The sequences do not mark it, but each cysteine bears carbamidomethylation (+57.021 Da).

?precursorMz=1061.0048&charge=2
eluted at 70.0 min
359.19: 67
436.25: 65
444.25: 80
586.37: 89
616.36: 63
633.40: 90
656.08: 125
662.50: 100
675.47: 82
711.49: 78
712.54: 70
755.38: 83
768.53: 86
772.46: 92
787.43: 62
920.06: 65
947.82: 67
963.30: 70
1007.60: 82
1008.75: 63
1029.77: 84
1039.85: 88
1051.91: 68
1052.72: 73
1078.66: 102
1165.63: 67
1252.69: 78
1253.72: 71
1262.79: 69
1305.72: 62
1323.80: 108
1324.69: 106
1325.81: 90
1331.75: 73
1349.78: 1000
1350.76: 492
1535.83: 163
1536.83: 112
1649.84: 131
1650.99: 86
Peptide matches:
1) GVSDINWPSSATCLTTQQR (0.99)
Elemental formula: C88H141N27O32S | Monoisotopic mass: 2119.9957 Da | Matched intensity: 69% | Cleavages seen: 9 of 18 | Protein match: Transmembrane protein (TGME49_258860, A0A125YTH2) | Residues: 625-643 | Taxon: Toxoplasma gondii | Stretches of unproven order: G1-D4, T12-L14, T15-R19
Ions assigned: b4 at 359.19; a5 at 444.25; b6 at 586.37; y5-17 at 616.36; y5 at 633.40; y12(2+) at 675.47; b7-17 at 755.38; y13(2+) at 768.53; b7 at 772.46; y8 at 1007.60; y8 iso1 at 1008.75; y9 at 1078.66; y10 at 1165.63; y11 at 1252.69; y11 iso1 at 1253.72; y12-18 at 1331.75; y12 at 1349.78; y12 iso1 at 1350.76; y13 at 1535.83; y13 iso1 at 1536.83; y14 at 1649.84; y14 iso1 at 1650.99

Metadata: The sample material stems from Toxoplasma gondii. Proteolysis: trypsin. The data come from Orbitrap Eclipse. The fragment scans are low resolution (about ±0.5 m/z).